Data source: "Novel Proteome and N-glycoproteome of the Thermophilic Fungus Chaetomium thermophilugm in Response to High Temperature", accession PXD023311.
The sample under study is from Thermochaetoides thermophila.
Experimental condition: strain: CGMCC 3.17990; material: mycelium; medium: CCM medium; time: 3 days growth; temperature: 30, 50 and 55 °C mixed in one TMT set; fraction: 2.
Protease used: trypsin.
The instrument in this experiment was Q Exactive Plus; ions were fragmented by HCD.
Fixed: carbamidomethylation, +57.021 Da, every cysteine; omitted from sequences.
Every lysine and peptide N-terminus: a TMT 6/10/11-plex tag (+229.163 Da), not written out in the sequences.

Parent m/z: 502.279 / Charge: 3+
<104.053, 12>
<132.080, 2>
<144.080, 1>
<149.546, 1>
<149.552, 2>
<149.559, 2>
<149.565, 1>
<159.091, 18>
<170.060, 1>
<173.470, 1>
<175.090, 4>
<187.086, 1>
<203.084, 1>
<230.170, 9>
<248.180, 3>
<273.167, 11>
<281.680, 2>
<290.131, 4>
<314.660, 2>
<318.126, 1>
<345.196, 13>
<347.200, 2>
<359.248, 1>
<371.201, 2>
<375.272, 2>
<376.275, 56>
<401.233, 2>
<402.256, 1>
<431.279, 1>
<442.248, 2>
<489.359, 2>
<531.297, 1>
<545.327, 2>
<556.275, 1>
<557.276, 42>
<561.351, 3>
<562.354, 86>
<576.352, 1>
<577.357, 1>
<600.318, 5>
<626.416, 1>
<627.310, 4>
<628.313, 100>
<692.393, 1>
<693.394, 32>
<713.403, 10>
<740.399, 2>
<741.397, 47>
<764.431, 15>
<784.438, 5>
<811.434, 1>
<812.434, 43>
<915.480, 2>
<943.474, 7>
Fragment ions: [(376.275, "y1 +K"), (562.354, "y2 +W"), (281.680, "y2++"), (693.394, "y3 +M"), (347.200, "y3++"), (764.431, "y4 +A"), (345.196, "b1 +D"), (442.248, "b2 +P"), (557.276, "b3 +D"), (628.313, "b4 +A"), (741.397, "b5 +L"), (812.434, "b6 +A"), (943.474, "b7 +M"), (359.248, "y1-NH3"), (545.327, "y2-NH3"), (273.167, "y2-NH3++"), (600.318, "a4"), (713.403, "a5"), (784.438, "a6"), (915.480, "a7"), (175.090, "internal AM-CO"), (203.084, "internal AM"), (290.131, "internal MW-CO"), (318.126, "internal MW"), (104.053, "immonium M"), (159.091, "immonium W"), (230.170, "intact tag")]
Suggested sequence: DPDALAMWK (very high, 99%)
PTMs: only the fixed ones | Share of listed intensity explained: 92% | Cleavages seen: 8 of 8 | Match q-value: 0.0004 | From protein: arginine--tRNA ligase (CTHT_0039930, G0S8Q1) | Observed mass: 1503.815 Da | Order not shown by the fragments: none